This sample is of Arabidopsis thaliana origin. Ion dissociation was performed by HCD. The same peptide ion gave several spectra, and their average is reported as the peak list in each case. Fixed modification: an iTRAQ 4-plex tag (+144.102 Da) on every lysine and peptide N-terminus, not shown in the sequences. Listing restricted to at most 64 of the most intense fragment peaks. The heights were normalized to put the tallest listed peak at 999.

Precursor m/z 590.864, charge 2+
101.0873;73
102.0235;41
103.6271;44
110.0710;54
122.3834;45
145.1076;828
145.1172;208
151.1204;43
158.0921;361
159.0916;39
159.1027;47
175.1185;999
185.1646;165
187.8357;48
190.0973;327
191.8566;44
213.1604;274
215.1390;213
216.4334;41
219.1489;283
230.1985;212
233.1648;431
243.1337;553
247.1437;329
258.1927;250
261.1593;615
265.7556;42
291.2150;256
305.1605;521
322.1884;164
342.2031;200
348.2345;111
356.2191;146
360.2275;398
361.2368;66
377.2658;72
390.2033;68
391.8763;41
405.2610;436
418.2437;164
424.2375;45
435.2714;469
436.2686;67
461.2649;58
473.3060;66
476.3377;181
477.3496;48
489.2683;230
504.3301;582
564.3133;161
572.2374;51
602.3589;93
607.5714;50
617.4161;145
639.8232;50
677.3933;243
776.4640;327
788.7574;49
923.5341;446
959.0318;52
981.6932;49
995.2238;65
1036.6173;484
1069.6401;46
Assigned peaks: 145.11 = intact tag, 158.09 = y1-17, 175.12 = y1, 185.16 = internal-VI-28, 213.16 = internal-VI, 215.14 = internal-IE-28, 219.15 = internal-FV-28, 230.20 = a1, 233.16 = internal-IF-28, 243.13 = internal-IE, 247.14 = internal-FV, 258.19 = b1, 261.16 = internal-IF, 305.16 = y2-17, 322.19 = y2, 342.20 = internal-VIE, 356.22 = internal-IEI, 360.23 = internal-FVI, 361.24 = internal-FVI 13C, 377.27 = a2, 390.20 = internal-EIF, 405.26 = b2, 418.24 = y3-17, 435.27 = y3, 436.27 = y3 13C, 476.34 = a3, 477.35 = a3 13C, 489.27 = internal-FVIE, 504.33 = b3, 564.31 = y4, 617.42 = b4, 677.39 = y5, 776.46 = y6, 923.53 = y7
Proposed sequence: LFVIEIFR, probability 99%
Modifications: only the fixed ones | Elemental formula: C56[13C]3H93N12[15N]O12 | Theoretical neutral mass: 1179.7138 Da | From protein: Allene oxide synthase, chloroplastic (CYP74A, Q96242) | Protein positions: 483-490 | Order not shown by the fragments: none